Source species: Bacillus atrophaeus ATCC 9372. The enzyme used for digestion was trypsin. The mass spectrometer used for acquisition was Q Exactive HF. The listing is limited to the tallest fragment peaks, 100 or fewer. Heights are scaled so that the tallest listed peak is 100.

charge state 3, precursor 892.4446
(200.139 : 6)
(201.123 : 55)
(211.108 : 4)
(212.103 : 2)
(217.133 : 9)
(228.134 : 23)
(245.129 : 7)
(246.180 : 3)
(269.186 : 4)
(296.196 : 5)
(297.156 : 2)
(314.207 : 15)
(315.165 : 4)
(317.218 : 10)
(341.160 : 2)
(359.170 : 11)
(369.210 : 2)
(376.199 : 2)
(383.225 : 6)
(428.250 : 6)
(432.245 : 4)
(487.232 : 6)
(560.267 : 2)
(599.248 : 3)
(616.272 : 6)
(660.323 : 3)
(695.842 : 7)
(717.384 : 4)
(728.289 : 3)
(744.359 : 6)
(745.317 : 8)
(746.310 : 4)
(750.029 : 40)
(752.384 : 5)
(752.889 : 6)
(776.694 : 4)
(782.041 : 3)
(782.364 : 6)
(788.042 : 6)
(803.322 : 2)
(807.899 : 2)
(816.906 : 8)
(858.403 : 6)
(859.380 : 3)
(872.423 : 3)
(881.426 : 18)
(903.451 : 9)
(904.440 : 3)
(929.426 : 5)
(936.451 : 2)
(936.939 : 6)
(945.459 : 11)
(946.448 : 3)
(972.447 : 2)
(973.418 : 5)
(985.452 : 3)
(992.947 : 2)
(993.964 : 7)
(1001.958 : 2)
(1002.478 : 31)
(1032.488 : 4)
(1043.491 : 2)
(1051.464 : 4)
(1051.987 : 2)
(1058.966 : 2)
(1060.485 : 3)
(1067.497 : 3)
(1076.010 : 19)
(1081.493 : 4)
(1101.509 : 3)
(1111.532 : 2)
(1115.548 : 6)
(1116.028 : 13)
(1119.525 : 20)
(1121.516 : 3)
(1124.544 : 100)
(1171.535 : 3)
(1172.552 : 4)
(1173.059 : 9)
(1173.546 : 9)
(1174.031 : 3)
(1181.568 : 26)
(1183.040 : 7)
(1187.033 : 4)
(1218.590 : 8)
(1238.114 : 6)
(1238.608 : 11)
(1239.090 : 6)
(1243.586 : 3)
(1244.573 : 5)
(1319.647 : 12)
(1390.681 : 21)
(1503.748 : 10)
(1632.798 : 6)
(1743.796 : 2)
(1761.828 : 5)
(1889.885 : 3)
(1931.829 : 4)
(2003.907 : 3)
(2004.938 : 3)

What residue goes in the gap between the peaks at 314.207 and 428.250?
Gap 114.043: asparagine (N), residue mass 114.043.

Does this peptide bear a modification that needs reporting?
No.

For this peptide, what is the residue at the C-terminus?
The residue is lysine (K).

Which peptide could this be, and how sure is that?
SIINPFNQEEIATVSEGEREDAVK (0.99)

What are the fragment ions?
1124.544: y20 2+; 201.123: b2; 1002.478: y18 2+; 1181.568: y21 2+; 228.134: internal-IN; 1390.681: y13; 1119.525: y10; 1076.010: y19 2+; 881.426: y16 2+; 314.207: b3; 1116.028: y20-NH3 2+; 1319.647: y12; 945.459: y17 2+; 359.170: internal-NPF; 1238.608: y22 2+ isotope; 317.218: y3; 1503.748: y14; 217.133: internal-PF-CO; 1173.059: y21-NH3 2+; 903.451: y8; 1218.590: y11; 745.317: internal-PFNQEE; 816.906: y15 2+; 245.129: internal-PF; 993.964: y18-NH3 2+; 695.842: y13 2+; 1238.114: y22 2+; 936.939: y17-NH3 2+; 200.139: internal-IN-CO; 1632.798: y15; 428.250: b4; 616.272: internal-PFNQE; 1115.548: y20-H2O 2+; 788.042: y21 3+; 752.889: y14 2+ isotope; 487.232: internal-PFNQ; 752.384: y14 2+; 1761.828: y16; 296.196: b3-H2O; 717.384: y6; 1032.488: y9; 1172.552: b10; 432.245: y4; 872.423: y16-H2O 2+; 1101.509: y10-H2O; 1889.885: y17; 660.323: y12 2+; 1067.497: y19-NH3 2+; 246.180: y2; 1171.535: b21-NH3 2+; 560.267: y10 2+; 936.451: y17-H2O 2+; 212.103: internal-NP; 807.899: y15-H2O 2+